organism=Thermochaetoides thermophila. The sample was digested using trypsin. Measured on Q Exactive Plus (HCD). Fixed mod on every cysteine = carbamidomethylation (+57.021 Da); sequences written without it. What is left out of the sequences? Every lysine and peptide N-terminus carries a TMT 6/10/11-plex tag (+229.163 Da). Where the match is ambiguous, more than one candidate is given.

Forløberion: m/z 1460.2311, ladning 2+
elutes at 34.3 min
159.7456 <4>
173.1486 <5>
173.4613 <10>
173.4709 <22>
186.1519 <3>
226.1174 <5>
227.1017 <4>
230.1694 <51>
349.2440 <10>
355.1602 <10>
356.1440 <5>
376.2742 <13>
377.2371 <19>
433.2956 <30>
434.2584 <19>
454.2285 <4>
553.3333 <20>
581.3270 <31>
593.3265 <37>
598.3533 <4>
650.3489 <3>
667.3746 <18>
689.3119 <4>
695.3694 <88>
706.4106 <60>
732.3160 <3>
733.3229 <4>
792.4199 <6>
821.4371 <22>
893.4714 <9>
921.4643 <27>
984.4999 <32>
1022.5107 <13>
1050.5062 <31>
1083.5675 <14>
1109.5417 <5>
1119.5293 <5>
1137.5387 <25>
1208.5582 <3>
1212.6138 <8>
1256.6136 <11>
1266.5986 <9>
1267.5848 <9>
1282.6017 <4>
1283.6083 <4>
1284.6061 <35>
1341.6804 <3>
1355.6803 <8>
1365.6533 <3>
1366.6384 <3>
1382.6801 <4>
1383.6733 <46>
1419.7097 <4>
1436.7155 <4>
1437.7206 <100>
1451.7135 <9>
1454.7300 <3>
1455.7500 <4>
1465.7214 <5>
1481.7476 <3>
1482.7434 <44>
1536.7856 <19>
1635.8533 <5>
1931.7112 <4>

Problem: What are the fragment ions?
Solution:
376.2742	y1+
433.2956	y2+
593.3265	y3+
706.4106	y4+
821.4371	y5+
984.4999	y6+
1083.5675	y7+
1212.6138	y8+
1437.7206	y10+
1536.7856	y11+
1635.8533	y12+
377.2371	b1+
434.2584	b2+
581.3270	b3+
695.3694	b4+
792.4199	b5+
921.4643	b6+
1050.5062	b7+
1137.5387	b8+
1284.6061	b9+
1383.6733	b10+
1482.7434	b11+
1419.7097	y10-H2O+
1119.5293	b8-H2O+
1266.5986	b9-H2O+
1267.5848	b9-NH3+
1365.6533	b10-H2O+
1366.6384	b10-NH3+
1465.7214	b11-NH3+
349.2440	a1+
553.3333	a3+
667.3746	a4+
893.4714	a6+
1022.5107	a7+
1109.5417	a8+
1256.6136	a9+
1355.6803	a10+
1451.7135	parent-NH3++
226.1174	int PQ
227.1017	int PE
355.1602	int PQE
356.1440	int PEE
454.2285	int VPQE
689.3119	int PEESFV
732.3160	int PQEVYD
230.1694	tag ion

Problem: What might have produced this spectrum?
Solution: FGFNPEESFVVPQEVYDLCGK - confident, 99%

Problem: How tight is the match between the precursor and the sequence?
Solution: Error -3.1 ppm vs. calculated m/z 1460.2356.

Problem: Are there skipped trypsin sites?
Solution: Missed sites: 0.

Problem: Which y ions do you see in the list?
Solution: y1, y2, y3, y4, y5, y6, y7, y8, y10, y11 and y12.

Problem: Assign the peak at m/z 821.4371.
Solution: The signal at m/z 821.4371 corresponds to y5+, namely the last 5 residues (DLCGK), charge 1+.